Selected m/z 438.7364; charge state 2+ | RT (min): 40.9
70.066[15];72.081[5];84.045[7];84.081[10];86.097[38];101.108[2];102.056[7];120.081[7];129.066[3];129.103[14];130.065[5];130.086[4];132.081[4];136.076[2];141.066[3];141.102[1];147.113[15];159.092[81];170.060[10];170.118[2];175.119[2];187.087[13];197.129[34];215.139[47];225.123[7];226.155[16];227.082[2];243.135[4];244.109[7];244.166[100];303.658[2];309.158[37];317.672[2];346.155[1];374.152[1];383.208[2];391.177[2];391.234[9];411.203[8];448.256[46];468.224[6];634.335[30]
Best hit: ELWGFPK, probability 0.90; else EIWGFPK, probability 0.10
Leucine and isoleucine cannot be told apart here.
Theoretical neutral mass: 875.4541 Da | Matched intensity: 85% | Neutral mass: 875.458 Da
Assignments (first sequence):
  70.07 P immonium
  84.05 E-H2O immonium
  84.08 K-NH3 immonium
  86.10 L/I immonium
  101.11 K immonium
  102.06 a1
  120.08 F immonium
  129.10 y1-H2O
  130.09 y1-NH3
  147.11 y1
  159.09 W immonium
  215.14 a2
  225.12 b2-H2O
  226.16 y2-H2O
  243.14 b2
  244.11 int. WG
  244.17 y2
  309.16 y5-NH3^2
  317.67 y5^2
  391.18 int. WGF
  391.23 y3
  411.20 b3-H2O
  448.26 y4
  468.22 b4-H2O
  634.34 y5

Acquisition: The sample material stems from Burkholderia sp. H5.7(2011). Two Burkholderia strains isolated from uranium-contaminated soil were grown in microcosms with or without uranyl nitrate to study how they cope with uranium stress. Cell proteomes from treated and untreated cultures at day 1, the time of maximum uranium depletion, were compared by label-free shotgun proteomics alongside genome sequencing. Sample conditions: strain: SRS-46; genome: SAMN08567954; material: cells; treatment: untreated (no uranium); dose: 0 µM uranium; time: 1 day; medium: 4 M medium with 0.04% yeast extract. The digesting enzyme was trypsin. Recorded on Q Exactive.